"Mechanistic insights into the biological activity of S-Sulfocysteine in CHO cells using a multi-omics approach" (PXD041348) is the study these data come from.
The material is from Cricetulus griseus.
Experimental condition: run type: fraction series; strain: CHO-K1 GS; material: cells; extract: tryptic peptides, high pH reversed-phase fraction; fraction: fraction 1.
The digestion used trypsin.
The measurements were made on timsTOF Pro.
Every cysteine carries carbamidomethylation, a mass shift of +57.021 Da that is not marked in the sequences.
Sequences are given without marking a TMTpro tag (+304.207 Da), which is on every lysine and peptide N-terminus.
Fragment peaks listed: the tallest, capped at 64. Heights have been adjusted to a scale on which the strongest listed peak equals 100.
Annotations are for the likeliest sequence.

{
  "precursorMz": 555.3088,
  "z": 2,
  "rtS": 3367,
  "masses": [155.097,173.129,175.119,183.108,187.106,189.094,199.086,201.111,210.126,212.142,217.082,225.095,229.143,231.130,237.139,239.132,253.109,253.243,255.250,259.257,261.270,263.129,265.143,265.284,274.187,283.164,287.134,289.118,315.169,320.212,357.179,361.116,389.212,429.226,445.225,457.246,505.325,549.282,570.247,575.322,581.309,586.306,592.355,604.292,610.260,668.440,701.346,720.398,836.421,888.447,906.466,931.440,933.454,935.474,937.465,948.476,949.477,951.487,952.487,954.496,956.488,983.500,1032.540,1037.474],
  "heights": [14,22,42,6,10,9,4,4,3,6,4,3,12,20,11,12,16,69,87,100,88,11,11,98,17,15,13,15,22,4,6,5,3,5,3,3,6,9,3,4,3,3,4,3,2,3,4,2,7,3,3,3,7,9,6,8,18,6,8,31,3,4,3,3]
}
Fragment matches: 175.119 -> y1+ +R; 274.187 -> y2+ +V; 389.212 -> y3+ +D; 505.325 -> b2+ +SL; 592.355 -> b3+ +S; 836.421 -> b5+ +ED; 935.474 -> b6+ +V; 701.346 -> y6-NH3+
ID: SLSEDVR, 0.90
Calculated monoisotopic mass: 1108.6049 Da; Share of listed intensity explained: 10%